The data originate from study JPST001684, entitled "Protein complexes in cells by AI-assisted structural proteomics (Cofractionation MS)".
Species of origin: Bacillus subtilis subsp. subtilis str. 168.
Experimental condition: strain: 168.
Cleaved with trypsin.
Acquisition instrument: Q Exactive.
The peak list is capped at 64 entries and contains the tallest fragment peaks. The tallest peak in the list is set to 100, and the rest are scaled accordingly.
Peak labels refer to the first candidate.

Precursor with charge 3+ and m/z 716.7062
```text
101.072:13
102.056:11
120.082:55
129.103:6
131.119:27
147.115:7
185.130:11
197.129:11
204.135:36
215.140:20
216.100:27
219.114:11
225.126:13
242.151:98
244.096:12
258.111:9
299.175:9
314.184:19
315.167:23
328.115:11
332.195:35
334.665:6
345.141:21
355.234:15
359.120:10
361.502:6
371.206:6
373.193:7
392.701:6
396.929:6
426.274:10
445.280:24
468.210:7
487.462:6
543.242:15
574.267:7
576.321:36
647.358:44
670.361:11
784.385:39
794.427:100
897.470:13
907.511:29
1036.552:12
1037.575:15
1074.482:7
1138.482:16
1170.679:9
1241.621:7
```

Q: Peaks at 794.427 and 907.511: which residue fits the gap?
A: That is a gap of 113.084, so it matches leucine or isoleucine (L/I) (residue mass 113.084).

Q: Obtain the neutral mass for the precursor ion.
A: From (m/z − 1.00728) × 3 we get 2147.097 Da.

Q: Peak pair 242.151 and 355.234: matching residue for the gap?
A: Between the peaks lies a gap of 113.083, matching leucine or isoleucine (L/I), for which the residue mass is 113.084.

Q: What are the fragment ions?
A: 147.115 (y(1) +K), 204.135 (y(2) +G), 332.195 (y(3) +Q), 445.280 (y(4) +L), 576.321 (y(5) +M), 647.358 (y(6) +A), 794.427 (y(7) +F), 907.511 (y(8) +I), 1036.552 (y(9) +E), 242.151 (b(2) +LQ), 355.234 (b(3) +I), 426.274 (b(4) +A), 784.385 (b(7) +NED), 897.470 (b(8) +I), 129.103 (y(1)-H2O), 314.184 (y(3)-H2O), 315.167 (y(3)-NH3), 225.126 (b(2)-NH3), 185.130 (int IA), 216.100 (int SQ), 219.114 (int FA), 244.096 (int NE), 258.111 (int QE), 299.175 (int IAN), 345.141 (int SQE), 359.120 (int NED), 373.193 (int MLQ), 101.072 (imm. Q), 102.056 (imm. E), 120.082 (imm. F)

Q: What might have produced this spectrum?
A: LQIANEDISQEIFAMLQGK, 0.99

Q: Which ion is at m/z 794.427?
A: The ion y(7) gives the peak at m/z 794.427; it corresponds to the last 7 residues (FAMLQGK), charge 1+.

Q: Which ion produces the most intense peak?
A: That peak, m/z 794.427, is y(7): the last 7 residues (FAMLQGK), charge 1+.

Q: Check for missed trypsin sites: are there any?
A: It has none.

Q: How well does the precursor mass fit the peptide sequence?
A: Using the theoretical m/z of 716.7050, one obtains an error of +1.6 ppm.